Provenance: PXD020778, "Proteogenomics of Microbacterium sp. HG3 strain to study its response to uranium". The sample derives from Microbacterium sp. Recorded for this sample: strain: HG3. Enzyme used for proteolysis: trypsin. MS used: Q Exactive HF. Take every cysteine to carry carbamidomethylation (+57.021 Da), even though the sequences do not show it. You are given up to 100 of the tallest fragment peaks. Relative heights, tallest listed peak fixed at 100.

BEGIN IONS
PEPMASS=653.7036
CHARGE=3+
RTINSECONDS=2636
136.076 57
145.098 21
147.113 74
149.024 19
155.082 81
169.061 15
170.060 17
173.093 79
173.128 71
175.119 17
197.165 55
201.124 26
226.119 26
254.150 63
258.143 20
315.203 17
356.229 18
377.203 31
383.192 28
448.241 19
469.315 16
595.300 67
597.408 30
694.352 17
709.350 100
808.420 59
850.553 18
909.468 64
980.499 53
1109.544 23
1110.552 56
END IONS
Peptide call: KLNKLPGVEATVNFATEK - confident
Calculated monoisotopic mass: 1958.0837 Da
Precursor error: +2.7 ppm
Matched intensity: 71%
Backbone bonds with an ion: 10 of 17
Peaks accounted for: 145.10 is int(AT-28), 147.11 is y_1, 155.08 is int(PG), 173.09 is int(AT), 173.13 is int(TV-28), 201.12 is int(TV), 254.15 is int(PGV), 258.14 is y_2-18, 356.23 is b_3, 377.20 is y_3, 383.19 is int(PGVE), 448.24 is y_4, 469.32 is int(LNKL), 597.41 is b_5, 709.35 is y_6, 808.42 is y_7, 850.55 is b_8, 909.47 is y_8, 980.50 is y_9, 1109.54 is y_10